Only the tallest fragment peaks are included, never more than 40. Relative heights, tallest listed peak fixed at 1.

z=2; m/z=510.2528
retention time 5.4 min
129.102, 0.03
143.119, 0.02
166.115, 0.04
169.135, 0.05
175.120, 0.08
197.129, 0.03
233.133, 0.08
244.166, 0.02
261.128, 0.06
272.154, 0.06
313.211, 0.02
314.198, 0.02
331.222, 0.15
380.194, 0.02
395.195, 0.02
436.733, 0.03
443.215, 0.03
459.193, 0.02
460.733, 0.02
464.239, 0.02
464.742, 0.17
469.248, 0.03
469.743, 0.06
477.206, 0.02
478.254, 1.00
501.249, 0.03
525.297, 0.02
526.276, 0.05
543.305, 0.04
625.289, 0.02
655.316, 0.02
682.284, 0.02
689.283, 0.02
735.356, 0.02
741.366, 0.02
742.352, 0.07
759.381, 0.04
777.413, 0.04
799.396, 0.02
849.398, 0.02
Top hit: M[Oxidation]LSEPDRR
P(correct): 0.99
Lower-ranked matches: nothing close
Intensity explained: 75%
Bond coverage: 5 of 7
Source protein: AsnC protein (DEACI_1966, A0A8S0WGX5)
Measured neutral mass: 1018.491 Da
Residues the ladder does not order: S3-E4, P5-D6
Labelled peaks: 175.120 [y(1)+], 331.222 [y(2)+], 543.305 [y(4)+], 272.154 [y(4)++], 759.381 [y(6)+], 380.194 [y(6)++], 436.733 [y(7)++], 261.128 [b(2)+], 477.206 [b(4)+], 689.283 [b(6)+], 313.211 [y(2)-H2O+], 314.198 [y(2)-NH3+], 525.297 [y(4)-H2O+], 526.276 [y(4)-NH3+], 655.316 [y(5)-NH3+], 741.366 [y(6)-H2O+], 742.352 [y(6)-NH3+], 197.129 [b(2)-CH4SO+], 459.193 [b(4)-H2O+], 625.289 [b(6)-CH4SO+], 233.133 [a(2)+], 478.254 [precursor-CH4SO++], 501.249 [precursor-H2O++]

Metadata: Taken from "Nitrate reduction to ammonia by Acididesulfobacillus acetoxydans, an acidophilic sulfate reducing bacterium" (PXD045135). Origin (species): Acididesulfobacillus acetoxydans. Experimental condition: strain: DSM 29876; material: cells; medium: anoxic basal medium with glycerol and yeast extract; time: mid-exponential phase; treatment: sulfate as electron acceptor (20 mM sulfate). Digestion enzyme: trypsin. Data were collected with HCD fragmentation on Orbitrap Exploris 480.